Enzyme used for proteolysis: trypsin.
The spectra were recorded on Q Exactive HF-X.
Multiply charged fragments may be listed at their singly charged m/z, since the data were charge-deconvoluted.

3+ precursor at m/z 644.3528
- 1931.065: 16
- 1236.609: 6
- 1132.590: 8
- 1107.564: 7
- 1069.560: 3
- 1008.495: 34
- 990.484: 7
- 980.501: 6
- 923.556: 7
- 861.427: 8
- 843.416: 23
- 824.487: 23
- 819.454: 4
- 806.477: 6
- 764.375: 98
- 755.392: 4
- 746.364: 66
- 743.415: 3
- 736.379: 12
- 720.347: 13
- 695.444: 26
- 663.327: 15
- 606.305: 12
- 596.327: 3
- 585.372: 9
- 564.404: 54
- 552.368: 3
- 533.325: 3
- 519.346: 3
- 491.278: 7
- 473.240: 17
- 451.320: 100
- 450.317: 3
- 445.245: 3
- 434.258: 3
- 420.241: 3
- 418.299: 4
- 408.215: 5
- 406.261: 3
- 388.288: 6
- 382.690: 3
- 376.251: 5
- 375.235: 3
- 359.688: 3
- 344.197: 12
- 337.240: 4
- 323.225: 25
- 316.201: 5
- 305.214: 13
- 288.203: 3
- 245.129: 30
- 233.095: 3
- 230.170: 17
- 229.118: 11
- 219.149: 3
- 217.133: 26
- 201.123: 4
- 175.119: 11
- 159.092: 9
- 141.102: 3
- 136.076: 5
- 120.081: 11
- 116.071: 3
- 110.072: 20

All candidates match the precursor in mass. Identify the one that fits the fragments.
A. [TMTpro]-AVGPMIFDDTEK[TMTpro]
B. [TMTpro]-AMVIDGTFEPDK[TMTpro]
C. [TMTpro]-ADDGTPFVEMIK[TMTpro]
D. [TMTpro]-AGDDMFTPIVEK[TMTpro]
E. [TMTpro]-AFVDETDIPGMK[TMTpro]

Candidate C, [TMTpro]-ADDGTPFVEMIK[TMTpro]. Matches among the b and y ions: 2 for A, 2 for B, 14 for C, 3 for D and 2 for E.

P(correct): 99%
Interpreted peaks:
- 451.32: y1+
- 564.40: y2+
- 695.44: y3+
- 824.49: y4+
- 923.56: y5+
- 376.25: b1+
- 491.28: b2+
- 606.31: b3+
- 663.33: b4+
- 764.38: b5+
- 861.43: b6+
- 1008.50: b7+
- 1107.56: b8+
- 1236.61: b9+
- 806.48: y4-H2O+
- 746.36: b5-H2O+
- 843.42: b6-H2O+
- 990.48: b7-H2O+
- 736.38: a5+
- 980.50: a7+
- 201.12: internal VE-CO
- 217.13: internal PF-CO
- 229.12: internal VE
- 245.13: internal PF
- 344.20: internal PFV
- 445.25: internal TPFV
- 473.24: internal PFVE
- 120.08: imm. F
- 305.21: cleaved tag